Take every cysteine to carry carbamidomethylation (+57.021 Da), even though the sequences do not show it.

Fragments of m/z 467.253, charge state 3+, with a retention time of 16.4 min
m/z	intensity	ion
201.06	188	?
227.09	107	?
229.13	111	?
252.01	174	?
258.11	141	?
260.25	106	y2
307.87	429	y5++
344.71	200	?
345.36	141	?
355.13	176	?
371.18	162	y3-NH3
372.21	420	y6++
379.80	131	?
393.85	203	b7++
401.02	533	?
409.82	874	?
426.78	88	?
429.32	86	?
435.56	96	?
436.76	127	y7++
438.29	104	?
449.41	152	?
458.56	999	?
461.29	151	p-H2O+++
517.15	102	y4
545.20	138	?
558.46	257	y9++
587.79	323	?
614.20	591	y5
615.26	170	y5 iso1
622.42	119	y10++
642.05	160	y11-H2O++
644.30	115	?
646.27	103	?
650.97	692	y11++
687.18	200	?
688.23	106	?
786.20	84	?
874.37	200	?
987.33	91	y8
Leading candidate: VGKKDEEPEQIK
Confidence: 99%
Close rivals: none
Molecular formula: C60H102N16O22
Cleavages seen: 9 of 11
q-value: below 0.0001
Organism: Bacillus subtilis

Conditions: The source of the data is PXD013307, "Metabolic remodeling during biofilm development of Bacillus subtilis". The specimen is from Bacillus subtilis subsp. subtilis NCIB 3610 = ATCC 6051 = DSM 10. Recorded for this sample: strain: NCIB 3610; material: pellicle biofilm cells; time: 32 h. Digestion protease: trypsin. The peptide ions were fragmented by HCD. Fragment masses are of low resolution, good to about 0.5 m/z.